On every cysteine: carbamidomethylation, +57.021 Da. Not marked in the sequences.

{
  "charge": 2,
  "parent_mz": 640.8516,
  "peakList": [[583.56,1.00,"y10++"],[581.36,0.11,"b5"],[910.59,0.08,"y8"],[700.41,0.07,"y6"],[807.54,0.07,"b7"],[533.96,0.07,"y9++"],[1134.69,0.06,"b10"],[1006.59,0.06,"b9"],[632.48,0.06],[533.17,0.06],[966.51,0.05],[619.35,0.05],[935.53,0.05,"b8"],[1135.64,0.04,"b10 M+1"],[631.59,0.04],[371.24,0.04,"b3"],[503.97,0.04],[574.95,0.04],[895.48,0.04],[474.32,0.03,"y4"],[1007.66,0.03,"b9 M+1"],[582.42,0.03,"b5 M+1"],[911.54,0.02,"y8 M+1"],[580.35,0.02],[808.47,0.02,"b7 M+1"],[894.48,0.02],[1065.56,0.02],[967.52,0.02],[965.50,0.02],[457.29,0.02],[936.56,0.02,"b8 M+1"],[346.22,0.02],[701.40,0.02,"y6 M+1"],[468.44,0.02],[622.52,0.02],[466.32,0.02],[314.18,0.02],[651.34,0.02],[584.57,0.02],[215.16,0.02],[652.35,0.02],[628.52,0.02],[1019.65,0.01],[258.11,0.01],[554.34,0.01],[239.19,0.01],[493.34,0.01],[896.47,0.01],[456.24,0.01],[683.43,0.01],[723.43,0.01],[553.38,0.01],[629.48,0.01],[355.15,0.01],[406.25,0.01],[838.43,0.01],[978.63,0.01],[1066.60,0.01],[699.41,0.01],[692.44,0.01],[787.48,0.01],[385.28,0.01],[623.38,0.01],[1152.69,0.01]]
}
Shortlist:
1. DVRPLPEQAQK: 99%
Modifications: none
Molecular formula: C55H93N17O18
Matched intensity: 66%
Bond coverage: 8 of 10
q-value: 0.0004
Organism: Chlamydomonas reinhardtii
Neutral mass: 1279.689 Da
Stretches of unproven order: P4-L5, P6-E7

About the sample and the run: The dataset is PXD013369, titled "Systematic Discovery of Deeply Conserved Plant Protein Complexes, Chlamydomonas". Sample: Chlamydomonas reinhardtii. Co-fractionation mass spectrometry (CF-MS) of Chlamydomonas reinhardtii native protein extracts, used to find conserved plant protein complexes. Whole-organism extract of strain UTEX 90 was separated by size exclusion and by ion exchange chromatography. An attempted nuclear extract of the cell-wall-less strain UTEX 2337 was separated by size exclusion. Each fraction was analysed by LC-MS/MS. The sample: run type: fraction series; strain: UTEX 2337 (cell wall-less); material: whole cells; extract: nuclear extract (CelLytic PN kit); method: size exclusion fractionation (BioSep-SEC-s4000), Orbitrap Fusion; fraction: 27. Protease used: trypsin. Low-resolution MS/MS; allow 0.5 m/z on fragment masses.